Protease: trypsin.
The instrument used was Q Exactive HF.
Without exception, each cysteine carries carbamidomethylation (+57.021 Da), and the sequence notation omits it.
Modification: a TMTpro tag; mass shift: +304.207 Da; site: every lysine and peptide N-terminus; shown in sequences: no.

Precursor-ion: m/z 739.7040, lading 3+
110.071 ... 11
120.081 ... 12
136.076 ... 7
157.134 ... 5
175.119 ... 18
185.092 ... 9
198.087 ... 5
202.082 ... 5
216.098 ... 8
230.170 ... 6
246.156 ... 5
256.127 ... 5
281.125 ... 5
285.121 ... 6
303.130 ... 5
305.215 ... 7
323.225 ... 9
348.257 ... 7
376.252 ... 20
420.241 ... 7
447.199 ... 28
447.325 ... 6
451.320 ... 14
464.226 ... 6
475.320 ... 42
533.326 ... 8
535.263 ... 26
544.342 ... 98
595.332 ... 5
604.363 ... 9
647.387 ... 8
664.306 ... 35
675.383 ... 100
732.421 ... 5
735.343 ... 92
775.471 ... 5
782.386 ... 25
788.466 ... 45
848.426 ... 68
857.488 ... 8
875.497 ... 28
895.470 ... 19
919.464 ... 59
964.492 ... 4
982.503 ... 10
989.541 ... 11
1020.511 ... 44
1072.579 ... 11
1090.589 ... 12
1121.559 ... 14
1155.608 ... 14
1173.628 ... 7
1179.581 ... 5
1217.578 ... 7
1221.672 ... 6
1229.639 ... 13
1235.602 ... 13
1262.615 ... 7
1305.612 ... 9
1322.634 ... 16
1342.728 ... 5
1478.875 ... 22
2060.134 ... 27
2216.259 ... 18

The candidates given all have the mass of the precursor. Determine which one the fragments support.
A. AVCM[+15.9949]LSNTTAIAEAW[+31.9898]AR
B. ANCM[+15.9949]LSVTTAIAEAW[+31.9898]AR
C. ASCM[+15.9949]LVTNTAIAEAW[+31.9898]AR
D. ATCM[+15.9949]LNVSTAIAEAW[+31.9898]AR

A

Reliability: highly likely, 90%
Annotated peaks: 735.34 = y6 | 848.43 = y7 | 919.46 = y8 | 1020.51 = y9 | 475.32 = b2 | 664.31 = y5 | 447.20 = y3-NH3 | 535.26 = y4 | 782.39 = b4 | 376.25 = b1 | 895.47 = b5 | 175.12 = y1 | 1322.63 = y12 | 1121.56 = y10 | 1235.60 = y11 | 982.50 = b6 | 1305.61 = y12-NH3 | 216.10 = int NT | 348.26 = a1 | 305.22 = intact tag | 464.23 = y3 | 285.12 = int SNT-H2O | 447.33 = a2 | 246.16 = y2 | 202.08 = int SN | 1179.58 = b8-H2O | 303.13 = int SNT | 198.09 = int NT-H2O | 964.49 = b6-H2O